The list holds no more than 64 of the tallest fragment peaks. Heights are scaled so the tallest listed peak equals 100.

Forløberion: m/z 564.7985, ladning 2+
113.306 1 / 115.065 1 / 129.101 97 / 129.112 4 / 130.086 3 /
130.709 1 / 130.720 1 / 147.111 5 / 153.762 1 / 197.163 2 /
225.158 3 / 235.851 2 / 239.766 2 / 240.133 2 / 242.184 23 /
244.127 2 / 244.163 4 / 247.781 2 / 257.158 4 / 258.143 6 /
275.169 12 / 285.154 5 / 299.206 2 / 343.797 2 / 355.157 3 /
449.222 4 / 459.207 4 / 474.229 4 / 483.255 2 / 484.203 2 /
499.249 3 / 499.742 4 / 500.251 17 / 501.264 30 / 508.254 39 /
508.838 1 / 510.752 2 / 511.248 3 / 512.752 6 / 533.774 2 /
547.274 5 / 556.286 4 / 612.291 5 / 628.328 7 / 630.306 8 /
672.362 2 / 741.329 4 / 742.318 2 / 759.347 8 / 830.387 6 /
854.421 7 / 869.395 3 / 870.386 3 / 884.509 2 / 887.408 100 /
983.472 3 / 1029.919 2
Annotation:
- 147.111: y1
- 275.169: y2
- 501.264: y4
- 630.306: y5
- 759.347: y6
- 830.387: y7
- 887.408: y8
- 508.254: y9 2+
- 242.184: b2
- 299.206: b3
- 628.328: b6
- 854.421: b8
- 129.101: y1-H2O
- 130.086: y1-NH3
- 257.158: y2-H2O
- 258.143: y2-NH3
- 483.255: y4-H2O
- 612.291: y5-H2O
- 741.329: y6-H2O
- 742.318: y6-NH3
- 869.395: y8-H2O
- 870.386: y8-NH3
- 499.249: y9-H2O 2+
- 499.742: y9-NH3 2+
- 225.158: b2-NH3
- 556.286: p-NH3 2+
- 355.157: PEQ internal
- 484.203: EPEQ internal
Possible peptides:
#1 LKGAEEPEQK: 99%
Monoisotopic mass: 1127.5823 Da; Precursor error: +0.2 ppm; Cleavages seen: 8 of 9; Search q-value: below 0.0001; From protein: GMP synthase [glutamine-hydrolyzing] (guaA, C0D6D3); Position in protein: 288-297; Species: [Clostridium] asparagiforme; Precursor neutral mass: 1127.582 Da

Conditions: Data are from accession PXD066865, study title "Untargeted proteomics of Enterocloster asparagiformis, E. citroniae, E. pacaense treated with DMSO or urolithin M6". The sample: material: cell lysate; treatment: vehicle (DMSO); time: 4 h. enzyme=trypsin. Instrument = Orbitrap Fusion.